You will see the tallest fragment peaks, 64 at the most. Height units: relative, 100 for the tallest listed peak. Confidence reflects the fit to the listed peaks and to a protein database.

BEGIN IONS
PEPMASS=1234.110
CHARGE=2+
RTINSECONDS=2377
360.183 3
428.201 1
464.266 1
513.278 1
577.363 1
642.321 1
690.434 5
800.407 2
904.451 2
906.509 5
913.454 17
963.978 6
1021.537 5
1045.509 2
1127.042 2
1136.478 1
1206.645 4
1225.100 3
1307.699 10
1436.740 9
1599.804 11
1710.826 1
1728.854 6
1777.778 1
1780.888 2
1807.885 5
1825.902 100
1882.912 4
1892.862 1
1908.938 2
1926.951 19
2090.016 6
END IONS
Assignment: LTYYTPEYETK(cam)DTDILAAFR
Estimated confidence: 90%
Molecular formula: C113H167N25O37 | Theoretical neutral mass: 2466.1955 Da | Bond coverage: 13 of 19 | Order not fixed by the main ion series: L1-T2, T13-D14, A17-R20
Peaks accounted for:
464.266  y4+
642.321  b5+
690.434  y6+
800.407  y13++
904.451  y15-H2O++
906.509  y8+
913.454  y15++
963.978  y16++
1021.537  y9+
1045.509  y17++
1127.042  y18++
1206.645  y10+
1225.100  prec-H2O++
1307.699  y11+
1436.740  y12+
1599.804  y13+
1710.826  y14-H2O+
1728.854  y14+
1777.778  b14+
1807.885  y15-H2O+
1825.902  y15+
1908.938  y16-H2O+
1926.951  y16+
2090.016  y17+

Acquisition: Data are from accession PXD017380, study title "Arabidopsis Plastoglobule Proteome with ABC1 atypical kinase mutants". This one is from Arabidopsis thaliana. The sample: strain: Col-0; time: 2.5 weeks growth; medium: soil, 16 hour photoperiod. The protein sample was treated with trypsin for digestion. The mass spectrometer was Q Exactive.